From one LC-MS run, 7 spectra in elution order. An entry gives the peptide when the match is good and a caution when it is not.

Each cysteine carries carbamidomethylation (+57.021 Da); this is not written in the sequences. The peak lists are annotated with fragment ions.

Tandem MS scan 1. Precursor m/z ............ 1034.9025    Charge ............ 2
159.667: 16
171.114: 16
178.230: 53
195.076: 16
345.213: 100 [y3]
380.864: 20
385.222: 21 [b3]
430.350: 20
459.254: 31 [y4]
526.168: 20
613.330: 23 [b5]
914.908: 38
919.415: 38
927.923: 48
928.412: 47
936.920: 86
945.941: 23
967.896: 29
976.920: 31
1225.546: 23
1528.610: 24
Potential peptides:
  EVRVES[Phospho]TSGS[Phospho]ECENPTK (unlikely, 25%)
  EVRVES[Phospho]TS[Phospho]GSECENPTK (unlikely, 20%)
  EVRVESTS[Phospho]GS[Phospho]ECENPTK (unlikely, 15%)
  EVRVEST[Phospho]SGS[Phospho]ECENPTK (unlikely, 10%)
Same sequence; the site is what is uncertain.

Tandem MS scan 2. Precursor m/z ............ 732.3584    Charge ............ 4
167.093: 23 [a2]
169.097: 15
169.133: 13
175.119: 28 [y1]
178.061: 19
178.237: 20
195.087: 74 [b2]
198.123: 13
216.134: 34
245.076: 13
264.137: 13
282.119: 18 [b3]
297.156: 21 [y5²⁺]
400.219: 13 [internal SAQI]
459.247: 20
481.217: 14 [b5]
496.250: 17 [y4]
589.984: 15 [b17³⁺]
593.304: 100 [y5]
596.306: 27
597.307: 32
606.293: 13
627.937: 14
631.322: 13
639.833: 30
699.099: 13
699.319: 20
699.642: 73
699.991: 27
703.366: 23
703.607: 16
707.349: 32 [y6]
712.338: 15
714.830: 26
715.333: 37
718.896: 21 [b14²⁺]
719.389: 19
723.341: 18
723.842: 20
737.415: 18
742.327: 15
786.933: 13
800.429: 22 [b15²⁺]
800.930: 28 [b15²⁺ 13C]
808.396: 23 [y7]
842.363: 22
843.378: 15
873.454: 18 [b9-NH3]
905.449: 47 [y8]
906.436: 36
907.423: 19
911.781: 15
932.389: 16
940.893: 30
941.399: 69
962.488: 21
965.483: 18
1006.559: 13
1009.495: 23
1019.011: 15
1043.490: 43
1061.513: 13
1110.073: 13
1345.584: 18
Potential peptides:
  GHSAQIAKPVRPGHYPASS[Phospho]PTNPYGTR (likely, 75%)
  GHSAQIAKPVRPGHYPAS[Phospho]SPTNPYGTR (unlikely, 10%)
Same sequence; the site is what is uncertain.
From protein: Kinesin heavy chain isoform 5A (Kif5a, P33175)

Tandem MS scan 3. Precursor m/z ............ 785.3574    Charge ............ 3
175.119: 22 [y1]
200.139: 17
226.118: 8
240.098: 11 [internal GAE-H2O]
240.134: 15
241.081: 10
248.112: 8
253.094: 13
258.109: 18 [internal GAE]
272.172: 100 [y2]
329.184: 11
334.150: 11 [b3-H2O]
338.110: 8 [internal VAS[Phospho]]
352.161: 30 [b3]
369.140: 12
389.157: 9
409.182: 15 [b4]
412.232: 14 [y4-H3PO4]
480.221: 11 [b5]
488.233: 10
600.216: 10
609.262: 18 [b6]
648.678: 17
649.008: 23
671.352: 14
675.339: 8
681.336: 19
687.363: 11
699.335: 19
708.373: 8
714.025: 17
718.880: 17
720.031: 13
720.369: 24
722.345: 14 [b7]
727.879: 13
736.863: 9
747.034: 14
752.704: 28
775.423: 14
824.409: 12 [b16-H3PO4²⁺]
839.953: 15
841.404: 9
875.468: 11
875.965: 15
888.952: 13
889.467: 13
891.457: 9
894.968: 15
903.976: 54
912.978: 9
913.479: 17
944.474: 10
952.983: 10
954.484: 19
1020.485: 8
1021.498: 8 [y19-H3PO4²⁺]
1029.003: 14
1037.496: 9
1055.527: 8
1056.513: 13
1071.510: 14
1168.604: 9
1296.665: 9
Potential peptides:
  VDHGAEIITQS[Phospho]PSRSSVAS[Phospho]PR (unlikely, 35%)
  VDHGAEIITQSPSRS[Phospho]SVAS[Phospho]PR (unlikely, 20%)
  VDHGAEIITQSPS[Phospho]RSSVAS[Phospho]PR (unlikely, 15%)
  VDHGAEIITQSPSRSS[Phospho]VAS[Phospho]PR (unlikely, 15%)
Same sequence; the site is what is uncertain.
From protein: Microtubule-associated protein 2 (Map2, P20357)

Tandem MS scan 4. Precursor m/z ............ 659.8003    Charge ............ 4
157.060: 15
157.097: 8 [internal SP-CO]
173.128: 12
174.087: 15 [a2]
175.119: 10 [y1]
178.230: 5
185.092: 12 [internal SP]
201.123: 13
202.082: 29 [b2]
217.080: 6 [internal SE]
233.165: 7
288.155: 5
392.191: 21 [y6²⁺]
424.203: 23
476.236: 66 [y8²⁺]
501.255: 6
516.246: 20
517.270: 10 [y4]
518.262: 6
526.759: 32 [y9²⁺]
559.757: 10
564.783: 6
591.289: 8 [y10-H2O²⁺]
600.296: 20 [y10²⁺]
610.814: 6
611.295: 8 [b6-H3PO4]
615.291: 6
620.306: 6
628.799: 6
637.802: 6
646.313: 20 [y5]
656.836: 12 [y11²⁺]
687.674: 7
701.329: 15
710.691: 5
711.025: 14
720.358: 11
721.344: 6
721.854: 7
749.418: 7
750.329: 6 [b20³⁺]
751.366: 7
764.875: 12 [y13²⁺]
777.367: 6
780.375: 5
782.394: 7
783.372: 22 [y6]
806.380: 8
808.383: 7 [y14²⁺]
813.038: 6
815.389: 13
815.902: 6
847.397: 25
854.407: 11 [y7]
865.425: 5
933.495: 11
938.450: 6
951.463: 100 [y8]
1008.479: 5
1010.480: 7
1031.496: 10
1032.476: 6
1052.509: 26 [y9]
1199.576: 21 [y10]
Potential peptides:
  NSSPRS[Phospho]PTNSSEIFTPAHEENVR (possible, 50%)
  NSS[Phospho]PRSPTNSSEIFTPAHEENVR (possible, 45%)
Same sequence; the site is what is uncertain.
From protein: Mapk-regulated corepressor-interacting protein 1 (Mcrip1, Q3UGS4)

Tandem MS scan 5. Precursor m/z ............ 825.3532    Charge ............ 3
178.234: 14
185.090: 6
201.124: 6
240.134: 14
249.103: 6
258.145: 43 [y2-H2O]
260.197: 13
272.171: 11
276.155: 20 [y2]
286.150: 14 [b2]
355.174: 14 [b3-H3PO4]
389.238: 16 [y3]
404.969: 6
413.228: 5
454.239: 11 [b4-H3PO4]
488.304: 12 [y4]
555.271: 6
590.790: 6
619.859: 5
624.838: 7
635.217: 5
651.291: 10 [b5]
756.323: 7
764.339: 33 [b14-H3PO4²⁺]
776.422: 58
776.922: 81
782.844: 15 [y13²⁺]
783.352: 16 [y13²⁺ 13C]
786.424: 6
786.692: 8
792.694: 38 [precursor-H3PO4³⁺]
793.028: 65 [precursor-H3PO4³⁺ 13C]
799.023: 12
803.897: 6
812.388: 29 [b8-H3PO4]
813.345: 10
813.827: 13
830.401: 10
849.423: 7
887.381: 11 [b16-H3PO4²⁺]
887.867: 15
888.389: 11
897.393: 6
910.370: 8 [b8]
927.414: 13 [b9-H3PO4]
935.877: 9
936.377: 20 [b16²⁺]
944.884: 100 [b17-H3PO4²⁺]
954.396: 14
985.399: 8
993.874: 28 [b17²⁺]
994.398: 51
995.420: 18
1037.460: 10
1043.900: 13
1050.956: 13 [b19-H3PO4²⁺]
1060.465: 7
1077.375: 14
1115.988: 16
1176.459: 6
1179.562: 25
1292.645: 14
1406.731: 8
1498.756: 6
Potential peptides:
  RES[Phospho]VVSGDDRAEEDMDDVLEK (confident, 98%)
Precursor error: +2.5 ppm
Share of listed intensity explained: 48%
From protein: Microtubule-associated protein 1B (Map1b, P14873)

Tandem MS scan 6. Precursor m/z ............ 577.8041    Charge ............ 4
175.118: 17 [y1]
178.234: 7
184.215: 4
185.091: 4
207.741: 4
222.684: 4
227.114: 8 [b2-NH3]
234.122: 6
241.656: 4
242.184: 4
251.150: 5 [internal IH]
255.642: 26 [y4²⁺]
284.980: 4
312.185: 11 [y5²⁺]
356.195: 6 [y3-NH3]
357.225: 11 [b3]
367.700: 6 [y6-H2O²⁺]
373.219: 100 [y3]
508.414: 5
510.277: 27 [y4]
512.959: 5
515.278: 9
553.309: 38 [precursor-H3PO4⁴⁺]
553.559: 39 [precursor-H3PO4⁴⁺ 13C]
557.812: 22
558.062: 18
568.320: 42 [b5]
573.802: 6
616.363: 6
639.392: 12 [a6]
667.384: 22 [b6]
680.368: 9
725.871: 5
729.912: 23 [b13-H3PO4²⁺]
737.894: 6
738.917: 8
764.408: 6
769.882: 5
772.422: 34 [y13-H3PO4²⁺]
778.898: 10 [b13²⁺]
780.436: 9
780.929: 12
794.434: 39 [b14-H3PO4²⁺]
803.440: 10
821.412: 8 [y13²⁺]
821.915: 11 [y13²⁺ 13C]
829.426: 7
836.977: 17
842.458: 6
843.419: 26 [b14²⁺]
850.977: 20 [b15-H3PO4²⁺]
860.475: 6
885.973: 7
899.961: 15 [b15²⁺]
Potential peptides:
  SRLPNVPLQRS[Phospho]LDEIHPTR (probable, 90%)
Precursor error: +1.0 ppm
Share of listed intensity explained: 71%
From protein: Regulating synaptic membrane exocytosis protein 1 (Rims1, Q99NE5)

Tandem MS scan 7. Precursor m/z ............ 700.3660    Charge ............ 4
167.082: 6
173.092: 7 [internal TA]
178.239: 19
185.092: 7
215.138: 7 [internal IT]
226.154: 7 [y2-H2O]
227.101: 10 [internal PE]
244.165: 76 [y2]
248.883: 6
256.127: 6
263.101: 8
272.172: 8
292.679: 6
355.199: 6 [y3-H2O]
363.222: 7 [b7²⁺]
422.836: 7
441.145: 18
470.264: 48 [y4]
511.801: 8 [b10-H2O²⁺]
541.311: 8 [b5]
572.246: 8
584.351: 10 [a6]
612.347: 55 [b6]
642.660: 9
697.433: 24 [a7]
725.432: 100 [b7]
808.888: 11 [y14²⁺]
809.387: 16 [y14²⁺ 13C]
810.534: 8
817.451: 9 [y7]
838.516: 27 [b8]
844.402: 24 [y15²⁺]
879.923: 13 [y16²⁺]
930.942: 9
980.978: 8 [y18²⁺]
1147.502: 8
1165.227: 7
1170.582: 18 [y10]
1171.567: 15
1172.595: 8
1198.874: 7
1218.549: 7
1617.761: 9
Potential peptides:
  VRDGIAIITTAASDMLSEHSFIPEPK (probable, 90%)
Precursor error: +1.0 ppm
Share of listed intensity explained: 73%
From protein: Glutamate receptor ionotropic, NMDA 2B (Grin2b, Q01097)

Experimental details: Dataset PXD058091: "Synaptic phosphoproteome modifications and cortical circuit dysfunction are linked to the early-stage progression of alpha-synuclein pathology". Sample origin: Mus musculus. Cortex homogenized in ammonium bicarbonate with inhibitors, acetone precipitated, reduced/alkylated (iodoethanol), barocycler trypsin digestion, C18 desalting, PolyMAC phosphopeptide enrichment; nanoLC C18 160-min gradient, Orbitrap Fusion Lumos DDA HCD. Recorded for this sample: strain: C57; material: sensorimotor cortex homogenate; treatment: alpha-synuclein preformed fibrils; time: 3 months post-injection; extract: phosphopeptide enrichment (PolyMAC). Cleavage enzyme: trypsin. Run on Orbitrap Fusion Lumos, fragmented with HCD.